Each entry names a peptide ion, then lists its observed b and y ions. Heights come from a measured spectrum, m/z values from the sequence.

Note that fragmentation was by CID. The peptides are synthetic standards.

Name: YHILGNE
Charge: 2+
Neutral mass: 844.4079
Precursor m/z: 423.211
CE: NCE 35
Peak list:
[148.060:20] (y_1)
[262.103:7] (y_2)
[292.663:7] (b_5++)
[301.130:11] (b_2)
[319.125:20] (y_3)
[341.680:18] (y_6++)
[349.685:9] (b_6++)
[414.214:100] (b_3)
[432.209:11] (y_4)
[527.298:45] (b_4)
[545.293:9] (y_5)
[584.319:16] (b_5)
[682.352:7] (y_6)
[698.362:45] (b_6)
$$$$

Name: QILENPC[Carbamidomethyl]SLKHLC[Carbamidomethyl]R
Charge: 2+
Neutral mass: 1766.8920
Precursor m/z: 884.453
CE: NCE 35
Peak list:
[335.150:4] (y_2)
[355.234:2] (b_3)
[448.234:9] (y_3)
[457.255:4] (y_7++)
[484.277:2] (b_4)
[537.271:2] (y_8++)
[585.293:31] (y_4)
[598.320:9] (b_5)
[642.819:9] (y_10++)
[695.372:4] (b_6)
[707.340:6] (y_11++)
[713.388:8] (y_5)
[717.382:1] (b_12++)
[763.882:16] (y_12++)
[820.424:100] (y_13++)
[826.472:4] (y_6)
[855.403:2] (b_7)
[913.504:8] (y_7)
[1055.519:5] (b_9)
[1170.587:32] (y_9)
[1183.614:6] (b_10)
[1284.630:14] (y_10)
[1413.673:7] (y_11)
[1433.757:2] (b_12)
[1526.757:2] (y_12)
[1639.841:2] (y_13)
$$$$

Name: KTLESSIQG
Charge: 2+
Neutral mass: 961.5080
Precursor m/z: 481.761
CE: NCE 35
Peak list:
[204.098:13] (y_2)
[230.150:1] (b_2)
[317.182:2] (y_3)
[343.234:4] (b_3)
[380.216:13] (b_7++)
[404.214:4] (y_4)
[444.245:100] (b_8++)
[472.277:30] (b_4)
[491.246:5] (y_5)
[559.309:8] (b_5)
[620.289:3] (y_6)
[646.341:8] (b_6)
[733.373:1] (y_7)
[759.425:46] (b_7)
$$$$

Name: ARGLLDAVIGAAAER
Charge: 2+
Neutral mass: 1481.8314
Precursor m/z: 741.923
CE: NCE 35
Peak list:
[228.146:1] (b_2)
[375.199:1] (y_3)
[398.251:1] (b_4)
[429.246:1] (y_9++)
[446.236:2] (y_4)
[455.279:1] (b_9++)
[483.790:3] (b_10++)
[511.335:3] (b_5)
[517.273:2] (y_5)
[554.827:6] (b_12++)
[574.294:10] (y_6)
[626.362:82] (b_6)
[628.354:3] (y_13++)
[687.378:11] (y_7)
[697.399:5] (b_7)
[706.404:2] (y_14++)
[786.447:7] (y_8)
[796.468:8] (b_8)
[857.484:100] (y_9)
[909.552:7] (b_9)
[966.573:3] (b_10)
[972.511:15] (y_10)
[1037.610:5] (b_11)
[1085.595:7] (y_11)
[1108.647:5] (b_12)
[1179.684:4] (b_13)
[1198.679:2] (y_12)
[1255.700:16] (y_13)
[1308.727:13] (b_14)
$$$$

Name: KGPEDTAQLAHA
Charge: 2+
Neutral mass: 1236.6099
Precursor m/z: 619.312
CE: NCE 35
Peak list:
[227.114:22] (y_2)
[298.151:5] (y_3)
[350.169:2] (b_7++)
[356.193:1] (y_7++)
[411.235:4] (y_4)
[412.219:3] (b_4)
[413.706:2] (y_8++)
[470.740:7] (b_9++)
[478.228:2] (y_9++)
[506.259:4] (b_10++)
[527.246:23] (b_5)
[539.294:6] (y_5)
[555.265:15] (y_11++)
[574.788:100] (b_11++)
[610.331:28] (y_6)
[628.294:2] (b_6)
[699.331:3] (b_7)
[711.378:11] (y_7)
[826.405:7] (y_8)
[827.389:12] (b_8)
[940.473:14] (b_9)
[955.448:3] (y_9)
[1011.511:74] (b_10)
[1052.501:6] (y_10)
[1109.522:19] (y_11)
$$$$